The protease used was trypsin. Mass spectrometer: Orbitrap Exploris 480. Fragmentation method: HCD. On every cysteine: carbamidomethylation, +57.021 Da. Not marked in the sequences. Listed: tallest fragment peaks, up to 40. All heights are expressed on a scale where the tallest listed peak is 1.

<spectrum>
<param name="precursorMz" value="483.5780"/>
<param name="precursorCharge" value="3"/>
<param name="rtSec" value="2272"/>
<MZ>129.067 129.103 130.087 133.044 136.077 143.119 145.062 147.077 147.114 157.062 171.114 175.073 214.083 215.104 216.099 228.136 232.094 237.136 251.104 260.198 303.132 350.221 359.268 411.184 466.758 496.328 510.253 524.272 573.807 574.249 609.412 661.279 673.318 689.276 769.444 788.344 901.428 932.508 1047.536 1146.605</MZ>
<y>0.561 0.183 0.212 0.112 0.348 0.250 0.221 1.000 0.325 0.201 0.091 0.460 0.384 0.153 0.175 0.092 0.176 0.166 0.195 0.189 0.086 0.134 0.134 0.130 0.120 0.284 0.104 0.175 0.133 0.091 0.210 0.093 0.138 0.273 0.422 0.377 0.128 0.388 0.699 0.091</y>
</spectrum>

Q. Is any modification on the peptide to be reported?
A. The answer is no.

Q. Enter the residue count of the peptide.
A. Residues: 13.

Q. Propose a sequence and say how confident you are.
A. SSGAVDYCLHVLK (firm)

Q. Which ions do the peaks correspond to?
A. y1 147.114 | y2 260.198 | y3 359.268 | y4 496.328 | y5 609.412 | y6 769.444 | y7 932.508 | y7 2+ 466.758 | y8 1047.536 | y8 2+ 524.272 | y9 1146.605 | y9 2+ 573.807 | b2 175.073 | b3 232.094 | b4 303.132 | y1-H2O 129.103 | y1-NH3 130.087 | b2-H2O 157.062 | b3-H2O 214.083 | a2 147.077 | int(GA) 129.067 | int(AV-CO) 143.119 | int(SG) 145.062 | int(AV) 171.114 | int(VD) 215.104 | int(SGA) 216.099 | int(GAV) 228.136 | int(HV) 237.136 | int(LHV) 350.221 | int(CLH) 411.184 | int(CLHV) 510.253 | int(YCLH) 574.249 | immonium C(cam) 133.044 | immonium Y 136.077

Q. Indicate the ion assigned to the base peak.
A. That peak, m/z 147.077, is a2: the first 2 residues (SS), charge 1+, minus CO.

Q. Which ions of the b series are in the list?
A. b2, b3 and b4.

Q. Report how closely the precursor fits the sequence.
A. The deviation from the calculated m/z of 483.5783 is -0.5 ppm.

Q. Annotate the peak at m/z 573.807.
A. m/z 573.807 represents y9 2+, namely the last 9 residues (VDYCLHVLK), charge 2+.